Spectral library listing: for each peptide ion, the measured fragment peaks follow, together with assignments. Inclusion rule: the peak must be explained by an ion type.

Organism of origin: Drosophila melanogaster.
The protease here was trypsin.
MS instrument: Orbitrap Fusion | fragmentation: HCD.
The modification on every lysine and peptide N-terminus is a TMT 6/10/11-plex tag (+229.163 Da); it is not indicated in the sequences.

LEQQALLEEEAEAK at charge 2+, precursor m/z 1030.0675
230.170	100	whole tag
259.092	3	int EE
315.258	23	a1
343.253	34	b1
376.275	43	y1
444.301	14	a2
447.312	51	y2
457.203	3	int EQQA
472.296	53	b2
558.343	4	y3-H2O
572.359	14	a3
576.354	22	y3
600.354	38	b3
647.391	32	y4
700.418	21	a4
728.413	60	b4
758.422	4	y5-H2O
771.455	12	a5
776.434	21	y5
782.422	3	b5-NH3
799.450	76	b5
884.539	11	a6
887.466	5	y6-H2O
895.507	3	b6-NH3
905.476	26	y6
912.533	61	b6
997.623	4	a7
1016.508	6	y7-H2O
1021.062	7	prec-H2O++
1021.559	14	prec-NH3++
1025.617	30	b7
1034.518	28	y7
1126.666	3	a8
1147.601	26	y8
1154.659	22	b8
1260.686	16	y9
1283.701	13	b9
1331.723	15	y10
1412.745	12	b10
1442.757	4	y11-NH3
1459.781	6	y11
1483.780	7	b11
1570.814	3	y12-NH3
1587.839	3	y12
1612.822	7	b12
1683.860	3	b13
1716.880	5	y13
Probability correct: 99%

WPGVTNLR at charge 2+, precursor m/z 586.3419
158.092	4	y1-NH3
175.119	23	y1
230.170	100	whole tag
254.150	4	int PGV
271.176	6	y2-NH3
288.203	4	y2
355.197	3	int PGVT
385.219	4	y3-NH3
388.254	26	a1
416.249	36	b1
469.240	7	int PGVTN
570.323	12	b3
582.323	5	int PGVTNL
641.397	6	a4
659.383	7	y6
669.392	12	b4
739.408	13	y7-NH3
756.435	89	y7
770.439	5	b5
884.483	11	b6
Probability correct: 99%

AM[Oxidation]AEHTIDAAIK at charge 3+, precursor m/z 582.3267
187.145	19	int TI-CO
215.140	5	int TI
221.104	13	int HT-H2O
230.171	43	whole tag
239.115	10	int HT
258.109	6	int DAA
267.109	4	int EH
273.213	7	a1
300.156	3	int IDA
301.208	9	b1
330.167	6	int TID
376.277	100	y1
384.190	5	b5-H2O++
384.245	7	b2-CH4SO
393.195	77	b5++
434.714	47	b6-H2O++
443.720	39	b6++
448.244	10	b2
455.283	15	b3-CH4SO
489.362	64	y2
491.257	3	b7-H2O++
491.287	6	a3
519.282	17	b3
540.326	5	y8-H2O++
548.771	12	b8-H2O++
557.776	26	b8++
560.399	51	y3
584.327	73	b4-CH4SO
593.295	5	b9++
620.331	10	a4
631.437	60	y4
648.325	59	b4
721.387	8	b5-CH4SO
746.465	68	y5
785.385	6	b5
859.549	21	y6
960.598	7	y7
Probability correct: 99%

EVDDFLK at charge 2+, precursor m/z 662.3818
120.081	3	imm. F
230.170	89	whole tag
330.130	4	int VDD
331.218	28	a1
359.213	60	b1
376.276	58	y1
378.130	2	int DDF
430.286	11	a2
458.282	19	b2
477.198	1	int VDDF
489.360	23	y2
573.309	52	b3
636.429	57	y3
653.378	6	prec-H2O++
670.325	2	b4-H2O
688.336	100	b4
733.446	1	y4-H2O
734.428	1	y4-NH3
751.456	34	y4
807.409	8	a5
835.405	35	b5
866.483	19	y5
920.494	6	a6
948.489	20	b6
965.553	18	y6
Probability correct: 99%

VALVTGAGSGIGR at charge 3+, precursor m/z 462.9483
141.066	2	int TG-H2O
145.061	1	int GS
158.092	4	y1-NH3
159.076	7	int TG
175.119	8	y1
215.114	6	y2-NH3
230.113	1	int TGA
230.170	7	whole tag
232.140	6	y2
264.648	3	y6-H2O++
273.119	1	int GAGS
301.243	6	a1
315.166	2	int GSGI
328.197	2	y3-NH3
328.677	1	y8-H2O++
329.238	14	b1
345.224	3	y3
372.280	4	a2
385.219	2	y4-NH3
400.275	56	b2
402.245	14	y4
471.267	1	y5-H2O
472.251	1	y5-NH3
485.364	10	a3
489.277	12	y5
513.359	100	b3
528.288	4	y6-H2O
529.272	2	y6-NH3
546.299	43	y6
584.433	4	a4
599.325	1	y7-H2O
612.428	28	b4
617.336	13	y7
656.347	3	y8-H2O
674.357	26	y8
695.464	2	b5-H2O
713.475	5	b5
752.486	3	b6-H2O
757.395	2	y9-H2O
770.497	8	b6
775.405	14	y9
Probability correct: 99%